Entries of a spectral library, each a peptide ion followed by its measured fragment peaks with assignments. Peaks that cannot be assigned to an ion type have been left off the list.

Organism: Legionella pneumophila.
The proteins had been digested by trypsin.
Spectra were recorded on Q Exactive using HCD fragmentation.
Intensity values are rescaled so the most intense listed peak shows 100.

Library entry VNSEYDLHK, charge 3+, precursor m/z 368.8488
102.0554 | 17 Imm-E; 110.0716 | 57 Imm-H; 129.1023 | 23 y(1)-H2O
130.0863 | 20 y(1)-NH3; 136.0757 | 78 Imm-Y; 147.1128 | 32 y(1)
174.0874 | 30 NS-CO internal; 189.0869 | 63 SE-CO internal; 197.0920 | 15 b(2)-NH3
199.1315 | 15 y(3)²⁺; 202.0822 | 31 NS internal; 214.1186 | 18 b(2)
217.0818 | 32 SE internal; 251.1502 | 24 LH internal; 266.1610 | 27 y(2)-H2O
284.1715 | 57 y(2); 366.1768 | 12 DLH internal; 393.6923 | 15 y(6)-H2O²⁺
397.2554 | 40 y(3); 446.2139 | 10 y(7)²⁺; 494.7213 | 16 y(8)-NH3²⁺
512.2826 | 42 y(4); 529.2403 | 16 YDLH internal; 657.3353 | 18 y(5)-H2O
675.3461 | 100 y(5); 786.3788 | 15 y(6)-H2O; 804.3887 | 28 y(6)
891.4196 | 16 y(7)
Confidence in the match: 99%

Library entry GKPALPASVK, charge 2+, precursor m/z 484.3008
129.1023 | 100 y(1)-H2O; 130.0863 | 4 y(1)-NH3; 147.1127 | 7 y(1)
168.1131 | 2 b(2)-H2O; 169.0971 | 31 b(2)-NH3; 186.1236 | 45 b(2)
256.1289 | 2 PAS internal; 282.1809 | 11 PAL internal; 333.2130 | 3 y(3)
337.1867 | 6 b(4)-NH3; 355.1971 | 4 PASV internal; 391.7417 | 45 y(8)²⁺
450.2710 | 4 b(5)-NH3; 501.3028 | 45 y(5); 537.3030 | 4 PALPAS internal
596.3771 | 2 y(6)-H2O; 614.3869 | 17 y(6); 618.3607 | 4 b(7)-NH3
685.4242 | 16 y(7); 782.4767 | 71 y(8)
Confidence in the match: 99%

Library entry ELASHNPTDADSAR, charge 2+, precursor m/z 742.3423
110.0716 | 16 Imm-H; 175.1189 | 8 y(1); 197.1032 | 2 SH-CO internal
215.1389 | 10 a(2); 225.0980 | 9 SH internal; 243.1337 | 6 b(2)
252.1089 | 11 HN internal; 296.1600 | 3 b(3)-H2O; 314.1707 | 3 b(3)
333.1877 | 28 y(3); 339.1411 | 6 SHN internal; 410.1776 | 5 ASHN internal
510.2668 | 9 a(5); 519.2519 | 24 y(5); 538.2618 | 13 b(5)
542.2440 | 11 y(10)²⁺; 585.7601 | 8 y(11)²⁺; 621.2782 | 9 y(12)²⁺
624.3098 | 5 a(6); 634.2961 | 14 b(6)-H2O; 652.3046 | 27 b(6)
677.8214 | 3 y(13)²⁺; 733.3366 | 28 prec-H2O²⁺; 735.3262 | 5 y(7)
814.3682 | 3 y(8)-H2O; 832.3792 | 100 y(8); 929.3966 | 4 y(9)-NH3
946.4221 | 45 y(9); 965.4314 | 4 b(9); 1083.4812 | 11 y(10)
1151.4951 | 4 b(11); 1170.5139 | 7 y(11); 1241.5515 | 5 y(12)
Confidence in the match: 99%

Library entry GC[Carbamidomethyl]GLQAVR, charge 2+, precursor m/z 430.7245
101.0714 | 13 Imm-Q; 143.1178 | 5 GL-CO internal; 158.0924 | 3 y(1)-NH3
171.1127 | 4 GL internal; 175.1189 | 19 y(1); 190.0644 | 10 a(2)
218.0593 | 21 b(2); 274.1870 | 5 y(2); 275.0806 | 14 b(3)
299.1711 | 3 GLQ internal; 345.2242 | 17 y(3); 370.2077 | 4 GLQA internal
455.2725 | 3 y(4)-H2O; 456.2568 | 4 y(4)-NH3; 473.2829 | 30 y(4)
586.3671 | 13 y(5); 626.3620 | 4 y(6)-NH3; 643.3885 | 100 y(6)
Confidence in the match: 99%

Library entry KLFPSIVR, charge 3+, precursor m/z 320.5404
120.0812 | 36 Imm-F; 158.0928 | 7 y(1)-NH3; 175.1193 | 51 y(1)
224.1761 | 6 b(2)-H2O; 225.1601 | 13 b(2)-NH3; 242.1866 | 5 b(2)
257.1610 | 14 y(2)-NH3; 274.1877 | 100 y(2); 361.2598 | 6 a(3)
371.2445 | 15 b(3)-H2O; 372.2286 | 19 b(3)-NH3; 387.2718 | 48 y(3)
389.2551 | 38 b(3); 456.2935 | 7 y(4)-H2O; 474.3042 | 36 y(4)
486.3083 | 8 b(4); 553.3464 | 20 y(5)-H2O; 555.3298 | 12 b(5)-H2O
573.3405 | 11 b(5)
Confidence in the match: 99%

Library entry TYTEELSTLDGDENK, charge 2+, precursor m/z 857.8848
136.0757 | 12 Imm-Y; 231.0974 | 24 TE internal; 237.1233 | 100 a(2)
261.1556 | 12 y(2); 265.1181 | 47 b(2); 348.1552 | 11 b(3)-H2O
360.1398 | 31 TEE internal; 366.1657 | 15 b(3); 562.2468 | 37 y(5)
606.2405 | 16 b(5)-H2O; 677.2738 | 34 y(6); 790.3577 | 22 y(7)
891.4056 | 32 y(8); 978.4375 | 82 y(9); 1091.5215 | 35 y(10)
1220.5642 | 23 y(11); 1349.6080 | 16 y(12); 1450.6543 | 27 y(13)
Confidence in the match: 99%